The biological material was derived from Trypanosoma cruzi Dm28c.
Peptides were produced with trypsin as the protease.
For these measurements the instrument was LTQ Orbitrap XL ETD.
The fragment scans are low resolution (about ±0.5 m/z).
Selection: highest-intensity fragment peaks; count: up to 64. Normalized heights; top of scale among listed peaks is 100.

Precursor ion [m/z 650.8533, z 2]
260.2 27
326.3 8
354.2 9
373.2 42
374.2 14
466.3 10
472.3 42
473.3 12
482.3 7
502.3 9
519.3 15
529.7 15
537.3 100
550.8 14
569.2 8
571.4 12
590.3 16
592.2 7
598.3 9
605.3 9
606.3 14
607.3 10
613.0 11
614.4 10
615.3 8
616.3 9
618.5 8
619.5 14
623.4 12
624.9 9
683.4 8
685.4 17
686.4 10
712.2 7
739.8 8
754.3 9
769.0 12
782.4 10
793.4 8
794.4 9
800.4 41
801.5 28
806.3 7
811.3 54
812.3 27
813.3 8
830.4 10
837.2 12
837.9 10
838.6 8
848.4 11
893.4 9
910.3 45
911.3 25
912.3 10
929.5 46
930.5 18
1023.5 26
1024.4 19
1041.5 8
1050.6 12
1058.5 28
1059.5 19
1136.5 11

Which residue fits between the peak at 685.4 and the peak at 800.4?
Observed 115.0, residue mass 115.0, matched to aspartate (D).

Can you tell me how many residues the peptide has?
11 residues.

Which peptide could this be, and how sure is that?
ELEEDNVVILK (high)

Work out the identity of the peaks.
811.3 b7-H2O; 929.5 y8; 910.3 b8-H2O; 472.3 y4; 373.2 y3; 800.4 y7; 1058.5 y9; 260.2 y2; 1023.5 b9-H2O; 1059.5 y9 13C; 1024.4 b9-H2O 13C; 930.5 y8 13C; 685.4 y6; 374.2 y3 13C; 571.4 y5; 473.3 y4 13C; 1136.5 b10-H2O; 782.4 y7-H2O; 686.4 y6 13C; 616.3 b5; 354.2 b3-H2O; 712.2 b6-H2O